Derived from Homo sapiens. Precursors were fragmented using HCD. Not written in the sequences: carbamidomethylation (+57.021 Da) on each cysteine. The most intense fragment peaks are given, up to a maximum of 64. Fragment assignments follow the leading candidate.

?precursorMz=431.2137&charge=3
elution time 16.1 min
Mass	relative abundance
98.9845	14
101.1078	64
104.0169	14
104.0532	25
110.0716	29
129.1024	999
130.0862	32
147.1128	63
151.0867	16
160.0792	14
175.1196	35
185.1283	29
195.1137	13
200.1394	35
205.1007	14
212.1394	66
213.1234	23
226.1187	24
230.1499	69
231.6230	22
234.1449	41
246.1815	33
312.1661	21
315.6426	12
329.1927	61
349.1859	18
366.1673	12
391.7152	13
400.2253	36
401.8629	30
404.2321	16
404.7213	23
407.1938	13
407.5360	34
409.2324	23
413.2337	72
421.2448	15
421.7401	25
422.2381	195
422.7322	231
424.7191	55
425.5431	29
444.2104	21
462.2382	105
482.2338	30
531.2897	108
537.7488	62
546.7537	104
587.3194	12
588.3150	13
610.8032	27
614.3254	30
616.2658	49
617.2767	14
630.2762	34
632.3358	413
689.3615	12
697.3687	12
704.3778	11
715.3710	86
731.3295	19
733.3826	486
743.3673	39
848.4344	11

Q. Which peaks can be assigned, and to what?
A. 147.1128 y1+; 234.1449 y2+; 462.2382 y4+; 231.6230 y4++; 704.3778 y6+; 848.4344 y8+; 424.7191 y8++; 482.2338 y9++; 546.7537 y10++; 610.8032 y11++; 407.5360 y11+++; 200.1394 b2+; 444.2104 b4+; 129.1024 y1-H2O+; 130.0862 y1-NH3+; 537.7488 y10-H2O++; 407.1938 b8-NH3++; 425.5431 prec-NH3+++; 101.1078 immonium K; 104.0532 immonium M

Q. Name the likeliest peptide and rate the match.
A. AKEDSGNKPMSK
Est. probability: 99%
Also possible: none close
Another precursor seems to contribute: KTTTTPGR (2+, m/z 431.24): 175.1196 y1+; 230.1499 b2+; 329.1927 y3+; 531.2897 y5+; 632.3358 y6+; 733.3826 y7+